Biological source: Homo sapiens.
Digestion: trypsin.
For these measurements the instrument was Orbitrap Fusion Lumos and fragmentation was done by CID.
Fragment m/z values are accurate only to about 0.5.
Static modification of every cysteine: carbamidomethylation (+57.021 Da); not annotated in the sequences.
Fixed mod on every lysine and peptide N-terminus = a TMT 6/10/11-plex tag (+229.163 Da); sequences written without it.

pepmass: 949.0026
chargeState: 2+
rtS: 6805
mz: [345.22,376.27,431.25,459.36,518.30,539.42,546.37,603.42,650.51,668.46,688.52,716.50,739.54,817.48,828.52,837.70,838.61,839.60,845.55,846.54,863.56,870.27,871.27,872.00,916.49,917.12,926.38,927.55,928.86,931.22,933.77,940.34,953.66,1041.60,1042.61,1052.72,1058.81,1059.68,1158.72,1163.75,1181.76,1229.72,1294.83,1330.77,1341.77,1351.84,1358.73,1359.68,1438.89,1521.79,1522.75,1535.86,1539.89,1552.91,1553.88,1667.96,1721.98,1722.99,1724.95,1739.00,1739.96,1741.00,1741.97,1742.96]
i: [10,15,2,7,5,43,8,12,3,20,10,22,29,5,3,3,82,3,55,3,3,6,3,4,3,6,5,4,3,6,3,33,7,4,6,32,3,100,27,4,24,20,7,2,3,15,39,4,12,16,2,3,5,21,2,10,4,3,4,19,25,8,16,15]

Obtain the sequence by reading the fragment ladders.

The precursor, m/z 949.0026 with charge state 2+, has neutral mass 1895.991 Da.

Beginning at water plus a proton (19.018), read the y ions from the C-terminus:
y1 376.27: +357.25 = K(+229.16)
y2 539.42: +163.15 = Y
y3 668.46: +129.04 = E
y4 739.54: +71.08 = A
y5 838.61: +99.07 = V
y6 953.66: +115.05 = D
y7 1052.72: +99.06 = V
y8 1181.76: +129.04 = E
y9 1294.83: +113.07 = L/I
y10 1351.84: +57.01 = G
y11 1438.89: +87.05 = S
y12 1552.91: +114.02 = N
Difference between MH+ and the last y ion: 344.09 = D with the terminal +229.16

b ladder as read from the N-terminus, with a proton (1.007) as the base:
b1 345.22: +344.21 = D with the terminal +229.16
b2 459.36: +114.14 = N
b3 546.37: +87.01 = S
b4 603.42: +57.05 = G
b5 716.50: +113.08 = L/I
b6 845.55: +129.05 = E
b8 1059.68: +214.13 = a gap that fits D + V, or L/I + T (order open)
b9 1158.72: +99.04 = V
b10 1229.72: +71.00 = A
b11 1358.73: +129.01 = E
b12 1521.79: +163.06 = Y
Step from the last b ion to MH+ less water: 357.20 = K(+229.16)

It matches DNSGLEVDVAEYK, which is 1895.988 Da by calculation. The steps do not tell L from I, so the letters chosen there are not shown by the ladders.

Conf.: secure, 99%
Interpreted peaks:
* 345.22 = b(1)
* 376.27 = y(1)
* 431.25 = a(2)
* 459.36 = b(2)
* 518.30 = a(3)
* 539.42 = y(2)
* 546.37 = b(3)
* 603.42 = b(4)
* 650.51 = y(3)-H2O
* 668.46 = y(3)
* 688.52 = a(5)
* 716.50 = b(5)
* 739.54 = y(4)
* 817.48 = a(6)
* 828.52 = b(6)-NH3
* 838.61 = y(5)
* 839.60 = y(5) isotope
* 845.55 = b(6)
* 846.54 = b(6) isotope
* 940.34 = prec-H2O²⁺
* 953.66 = y(6)
* 1041.60 = b(8)-H2O
* 1042.61 = b(8)-NH3
* 1052.72 = y(7)
* 1059.68 = b(8)
* 1158.72 = b(9)
* 1163.75 = y(8)-H2O
* 1181.76 = y(8)
* 1229.72 = b(10)
* 1294.83 = y(9)
* 1330.77 = a(11)
* 1341.77 = b(11)-NH3
* 1351.84 = y(10)
* 1358.73 = b(11)
* 1359.68 = b(11) isotope
* 1438.89 = y(11)
* 1521.79 = b(12)
* 1522.75 = b(12) isotope
* 1535.86 = y(12)-NH3
* 1552.91 = y(12)
* 1553.88 = y(12) isotope